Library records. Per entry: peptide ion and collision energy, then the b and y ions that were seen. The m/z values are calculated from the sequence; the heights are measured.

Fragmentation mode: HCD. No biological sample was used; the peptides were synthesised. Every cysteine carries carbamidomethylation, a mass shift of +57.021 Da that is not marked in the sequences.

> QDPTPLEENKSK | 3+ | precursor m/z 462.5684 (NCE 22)
* 147.113 (10) [y1]
* 234.145 (20) [y2]
* 238.645 (20) [y4^2+]
* 244.093 (190) [b2]
* 303.166 (20) [y5^2+]
* 367.688 (30) [y6^2+]
* 424.230 (10) [y7^2+]
* 442.193 (20) [b4]
* 472.756 (809) [y8^2+]
* 476.283 (30) [y4]
* 523.280 (140) [y9^2+]
* 539.246 (30) [b5]
* 571.806 (999) [y10^2+]
* 605.325 (80) [y5]
* 620.296 (20) [b11^2+]
* 629.320 (80) [y11^2+]
* 652.330 (20) [b6]
* 734.368 (110) [y6]
* 847.452 (20) [y7]
* 944.505 (70) [y8]

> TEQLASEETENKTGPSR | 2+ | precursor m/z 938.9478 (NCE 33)
* 175.119 (91) [y1]
* 231.098 (318) [b2]
* 359.156 (999) [b3]
* 359.204 (114) [y3]
* 416.225 (431) [y4]
* 472.240 (318) [b4]
* 517.273 (386) [y5]
* 543.277 (182) [b5]
* 630.309 (68) [b6]
* 645.368 (136) [y6]
* 667.813 (182) [y12^2+]
* 703.331 (204) [y13^2+]
* 759.411 (250) [y7]
* 759.873 (272) [y14^2+]
* 823.903 (409) [y15^2+]
* 888.453 (295) [y8]
* 989.501 (409) [y9]
* 1118.544 (431) [y10]
* 1247.586 (340) [y11]
* 1334.618 (908) [y12]
* 1405.655 (659) [y13]
* 1518.740 (204) [y14]

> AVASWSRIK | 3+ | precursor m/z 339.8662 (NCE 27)
* 147.113 (120) [y1]
* 171.113 (350) [b2]
* 242.150 (10) [b3]
* 260.197 (30) [y2]
* 345.208 (450) [y5^2+]
* 388.724 (779) [y6^2+]
* 416.298 (70) [y3]
* 424.243 (999) [y7^2+]
* 473.777 (110) [y8^2+]
* 503.330 (899) [y4]
* 689.409 (729) [y5]
* 776.441 (440) [y6]
* 847.478 (80) [y7]

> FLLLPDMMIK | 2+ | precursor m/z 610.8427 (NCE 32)
* 147.113 (60) [y1]
* 260.197 (50) [y2]
* 261.160 (869) [b2]
* 367.682 (80) [y6^2+]
* 374.244 (340) [b3]
* 391.237 (70) [y3]
* 424.224 (30) [y7^2+]
* 522.278 (140) [y4]
* 637.305 (40) [y5]
* 734.358 (999) [y6]
* 847.442 (340) [y7]
* 960.526 (509) [y8]
* 1073.610 (30) [y9]

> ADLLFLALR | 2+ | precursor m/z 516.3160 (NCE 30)
* 175.119 (60) [y1]
* 187.071 (80) [b2]
* 288.203 (60) [y2]
* 300.155 (420) [b3]
* 359.240 (160) [y3]
* 413.239 (40) [b4]
* 472.324 (310) [y4]
* 560.308 (20) [b5]
* 619.393 (999) [y5]
* 732.477 (420) [y6]
* 845.561 (110) [y7]
* 960.588 (40) [y8]